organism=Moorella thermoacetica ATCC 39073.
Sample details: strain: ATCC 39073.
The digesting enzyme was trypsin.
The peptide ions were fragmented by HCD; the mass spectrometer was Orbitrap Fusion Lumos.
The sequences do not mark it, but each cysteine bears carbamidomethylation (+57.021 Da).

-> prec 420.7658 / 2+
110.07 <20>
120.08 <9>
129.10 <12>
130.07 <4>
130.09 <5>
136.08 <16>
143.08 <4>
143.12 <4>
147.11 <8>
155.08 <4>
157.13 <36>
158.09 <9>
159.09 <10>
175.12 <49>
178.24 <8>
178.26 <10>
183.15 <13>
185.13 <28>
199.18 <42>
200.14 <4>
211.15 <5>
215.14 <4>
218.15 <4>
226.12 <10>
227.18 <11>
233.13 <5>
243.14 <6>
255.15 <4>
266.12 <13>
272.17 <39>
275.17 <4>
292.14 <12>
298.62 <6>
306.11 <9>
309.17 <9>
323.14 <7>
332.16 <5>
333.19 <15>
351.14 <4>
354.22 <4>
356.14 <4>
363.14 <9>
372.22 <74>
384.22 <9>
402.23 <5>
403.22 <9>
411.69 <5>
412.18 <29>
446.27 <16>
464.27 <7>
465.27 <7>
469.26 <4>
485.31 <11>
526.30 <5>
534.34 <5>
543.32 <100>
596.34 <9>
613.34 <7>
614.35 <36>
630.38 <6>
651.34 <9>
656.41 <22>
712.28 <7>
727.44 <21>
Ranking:
  LLELPGAK (90%)
Elemental formula: C39H69N9O11
Mass error: +6.4 ppm
Explained intensity: 26%
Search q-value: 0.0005
Assignments: 372.22: y4, 199.18: a2, 614.35: y6, 129.10: y1-18, 485.31: y5, 227.18: b2, 226.12: int. PGA, 596.34: y6-18, 147.11: y1, 130.09: y1-17, 200.14: y2-18, 275.17: y3, 354.22: y4-18, 218.15: y2